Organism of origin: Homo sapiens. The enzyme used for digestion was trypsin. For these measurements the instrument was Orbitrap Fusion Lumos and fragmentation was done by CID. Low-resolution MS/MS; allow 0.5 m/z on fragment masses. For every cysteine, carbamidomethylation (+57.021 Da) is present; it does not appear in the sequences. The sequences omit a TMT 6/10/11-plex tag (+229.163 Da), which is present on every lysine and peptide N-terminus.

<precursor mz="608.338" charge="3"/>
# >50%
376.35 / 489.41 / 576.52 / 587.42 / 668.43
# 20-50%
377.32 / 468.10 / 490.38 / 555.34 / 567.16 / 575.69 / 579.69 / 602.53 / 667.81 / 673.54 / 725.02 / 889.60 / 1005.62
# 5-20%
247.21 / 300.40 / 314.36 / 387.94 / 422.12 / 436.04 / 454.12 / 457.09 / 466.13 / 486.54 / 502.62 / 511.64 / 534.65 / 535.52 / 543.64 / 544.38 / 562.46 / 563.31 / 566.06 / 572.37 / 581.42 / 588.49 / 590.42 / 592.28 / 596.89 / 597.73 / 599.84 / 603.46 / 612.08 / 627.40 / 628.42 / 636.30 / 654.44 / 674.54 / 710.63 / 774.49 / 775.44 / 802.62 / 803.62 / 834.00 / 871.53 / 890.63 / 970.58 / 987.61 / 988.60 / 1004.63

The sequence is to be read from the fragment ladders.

Charge 3+ and m/z 608.338 put the neutral mass of the precursor at 1821.992 Da.

The y ions, taken from the C-terminus, build up from water plus a proton (19.018):
y1 376.35: +357.33 = K(+229.16)
y2 489.41: +113.06 = L/I
y3 602.53: +113.12 = L/I
y4 673.54: +71.01 = A
y5 802.62: +129.08 = E
y6 889.60: +86.98 = S
Beyond the last y ion, up to the whole peptide (MH+): 933.40 = residues not identified by this step

b ladder, read from the N-terminal end, beginning with a proton (1.007):
b(n) 627.40: +626.39 = residues not identified by this step
b(n) 774.49: +147.09 = F

Between the cleavages of b 774.49 and y 889.60, by the precursor mass: 159.92 = C(+57.02)

Result: <626.39>FCSEALLK, incomplete where a mass is shown. L stands for leucine or isoleucine, which have the same mass.

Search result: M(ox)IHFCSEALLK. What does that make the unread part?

- (tmt)-M(ox)IH: calculated 626.341, observed 626.39
Its calculated mass is 1821.989 Da, and the precursor gives 1821.992.

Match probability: 99%
Identified fragments: 314.36: b3(2+), 376.35: y1, 387.94: b4(2+), 468.10: b5(2+), 489.41: y2, 511.64: b6(2+), 575.69: b7(2+), 602.53: y3, 603.46: y3 M+1, 627.40: b3, 628.42: b3 M+1, 667.81: b9(2+) or y9(2+), 673.54: y4, 774.49: b4, 802.62: y5, 889.60: y6, 890.63: y6 M+1